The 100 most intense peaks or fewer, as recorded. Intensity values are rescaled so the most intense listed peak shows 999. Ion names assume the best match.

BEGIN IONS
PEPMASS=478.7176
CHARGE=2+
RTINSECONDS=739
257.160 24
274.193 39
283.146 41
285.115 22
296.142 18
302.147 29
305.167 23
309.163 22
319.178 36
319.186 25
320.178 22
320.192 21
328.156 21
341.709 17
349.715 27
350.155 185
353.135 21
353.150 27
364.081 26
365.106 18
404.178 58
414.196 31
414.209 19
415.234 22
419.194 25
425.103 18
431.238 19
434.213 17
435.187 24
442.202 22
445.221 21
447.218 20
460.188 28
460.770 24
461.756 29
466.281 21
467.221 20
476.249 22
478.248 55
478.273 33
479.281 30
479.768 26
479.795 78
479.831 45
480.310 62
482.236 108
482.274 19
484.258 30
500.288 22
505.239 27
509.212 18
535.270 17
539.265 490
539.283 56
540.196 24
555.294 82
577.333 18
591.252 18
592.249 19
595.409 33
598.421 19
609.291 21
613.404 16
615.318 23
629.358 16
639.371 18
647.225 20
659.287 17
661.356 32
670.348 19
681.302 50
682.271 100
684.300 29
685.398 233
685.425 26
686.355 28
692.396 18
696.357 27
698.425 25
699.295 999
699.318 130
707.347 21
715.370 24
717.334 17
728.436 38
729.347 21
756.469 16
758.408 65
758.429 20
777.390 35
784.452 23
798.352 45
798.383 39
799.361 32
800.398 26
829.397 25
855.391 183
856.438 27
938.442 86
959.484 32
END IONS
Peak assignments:
319.178,y3
482.236,y4
539.265,y5
699.295,y6
350.155,y6(2+)
798.352,y7
855.391,y8
302.147,y3-NH3
682.271,y6-NH3
419.194,y8-H2O(2+)
799.361,y7+i
Likeliest peptide: TGVC(cam)GYGSR (very strong, 99%)
Modifications: carbamidomethylation on C4; Elemental formula: C38H61N13O14S; Calculated monoisotopic mass: 955.4182 Da; Intensity explained: 44%; Backbone bonds with an ion: 6 of 8; Precursor neutral mass: 955.421 Da; Order not fixed by the main ion series: G7-R9

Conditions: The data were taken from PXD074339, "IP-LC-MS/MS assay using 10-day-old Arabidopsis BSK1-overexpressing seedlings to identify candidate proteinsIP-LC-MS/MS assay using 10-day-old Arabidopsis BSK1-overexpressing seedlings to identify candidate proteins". The sample originates from Arabidopsis thaliana. Sample conditions: material: seedlings; time: 10 days; extract: anti-GFP immunoprecipitation. Digestion enzyme: trypsin. How were the spectra acquired? On timsTOF Pro, using CID.